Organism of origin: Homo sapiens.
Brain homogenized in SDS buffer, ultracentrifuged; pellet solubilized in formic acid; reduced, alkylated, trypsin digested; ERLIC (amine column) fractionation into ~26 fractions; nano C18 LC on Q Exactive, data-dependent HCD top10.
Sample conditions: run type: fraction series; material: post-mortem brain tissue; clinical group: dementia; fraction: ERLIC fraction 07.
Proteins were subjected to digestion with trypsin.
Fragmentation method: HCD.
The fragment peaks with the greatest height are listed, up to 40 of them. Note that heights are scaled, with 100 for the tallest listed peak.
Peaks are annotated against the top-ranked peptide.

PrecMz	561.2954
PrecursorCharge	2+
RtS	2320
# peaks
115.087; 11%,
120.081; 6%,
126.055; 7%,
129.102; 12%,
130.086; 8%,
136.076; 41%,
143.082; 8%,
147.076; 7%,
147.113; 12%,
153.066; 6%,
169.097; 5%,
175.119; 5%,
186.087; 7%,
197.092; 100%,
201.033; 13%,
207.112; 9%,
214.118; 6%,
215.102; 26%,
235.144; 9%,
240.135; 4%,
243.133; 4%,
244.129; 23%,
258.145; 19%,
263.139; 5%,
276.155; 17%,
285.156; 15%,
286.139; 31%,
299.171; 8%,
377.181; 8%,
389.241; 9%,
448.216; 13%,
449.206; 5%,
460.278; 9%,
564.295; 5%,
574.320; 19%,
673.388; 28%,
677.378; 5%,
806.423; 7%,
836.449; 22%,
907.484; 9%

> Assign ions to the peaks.
147.113 is y1, 276.155 is y2, 389.241 is y3, 460.278 is y4, 574.320 is y5, 673.388 is y6, 836.449 is y7, 907.484 is y8, 215.102 is b2, 286.139 is b3, 449.206 is b4, 129.102 is y1-H2O, 130.086 is y1-NH3, 197.092 is b2-H2O, 258.145 is a3, 115.087 is int. AA-CO, 143.082 is int. AA, 186.087 is int. NA, 214.118 is int. VN, 235.144 is int. YV-CO, 243.133 is int. IE, 263.139 is int. YV, 285.156 is int. VNA, 299.171 is int. NAI, 377.181 is int. YVN, 448.216 is int. AYVN, 136.076 is immonium Y

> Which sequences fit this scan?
{"[+42.0106]-TAAYVNAIEK": "near certain"}

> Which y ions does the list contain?
y1, y2, y3, y4, y5, y6, y7 and y8.